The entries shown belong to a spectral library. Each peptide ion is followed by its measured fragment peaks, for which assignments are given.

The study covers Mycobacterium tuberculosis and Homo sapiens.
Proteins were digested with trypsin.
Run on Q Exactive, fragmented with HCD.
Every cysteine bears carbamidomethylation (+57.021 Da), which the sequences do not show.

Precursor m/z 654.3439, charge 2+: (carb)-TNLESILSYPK
101.060 12
107.049 7
107.085 11
109.102 10
119.085 15
120.080 23
123.080 31
127.050 20
129.102 19 y1-H2O
136.075 17 immonium Y
137.096 12
143.085 11
145.060 10 b1
147.112 24 y1
161.095 12
184.073 10
198.087 35
200.139 15
201.124 15 int(SI)
216.097 44
226.154 14 y2-H2O
241.092 61 b2-H2O
244.165 100 y2
259.102 37 b2
270.144 38
284.159 15
287.171 56
312.155 13
329.179 13
335.180 16
344.191 17 a3
372.186 31 b3
407.228 31 y3
494.261 30 y4
607.343 18 y5
720.429 11 y6
807.460 41 y7
808.450 10
936.498 32 y8
1049.582 12 y9
P(correct): 90%